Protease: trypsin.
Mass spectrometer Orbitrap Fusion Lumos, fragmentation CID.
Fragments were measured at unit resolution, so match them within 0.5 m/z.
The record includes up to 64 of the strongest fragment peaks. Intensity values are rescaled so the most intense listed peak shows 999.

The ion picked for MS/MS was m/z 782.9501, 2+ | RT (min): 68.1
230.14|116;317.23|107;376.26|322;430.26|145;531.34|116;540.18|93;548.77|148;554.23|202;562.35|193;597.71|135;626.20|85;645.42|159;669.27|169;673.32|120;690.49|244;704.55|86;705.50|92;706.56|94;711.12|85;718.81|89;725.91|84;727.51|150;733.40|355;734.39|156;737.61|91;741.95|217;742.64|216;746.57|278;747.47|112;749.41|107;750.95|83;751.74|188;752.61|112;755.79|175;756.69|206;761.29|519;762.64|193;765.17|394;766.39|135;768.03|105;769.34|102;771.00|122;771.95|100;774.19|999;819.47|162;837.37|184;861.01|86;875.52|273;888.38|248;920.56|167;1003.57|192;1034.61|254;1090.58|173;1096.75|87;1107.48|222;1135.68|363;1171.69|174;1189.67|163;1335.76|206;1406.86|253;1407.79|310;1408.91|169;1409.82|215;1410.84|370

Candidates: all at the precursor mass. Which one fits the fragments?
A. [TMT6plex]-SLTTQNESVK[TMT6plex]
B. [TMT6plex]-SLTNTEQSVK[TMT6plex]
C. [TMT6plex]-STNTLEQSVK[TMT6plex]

[TMT6plex]-SLTNTEQSVK[TMT6plex], candidate B.

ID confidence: 99%
What each peak is:
* 376.26 = y1
* 562.35 = y3
* 690.49 = y4
* 819.47 = y5
* 920.56 = y6
* 1034.61 = y7
* 1135.68 = y8
* 317.23 = b1
* 430.26 = b2
* 531.34 = b3
* 645.42 = b4
* 746.57 = b5
* 875.52 = b6
* 1003.57 = b7
* 1090.58 = b8
* 1189.67 = b9
* 1171.69 = b9-H2O
* 774.19 = prec-H2O 2+
* 747.47 = b5 13C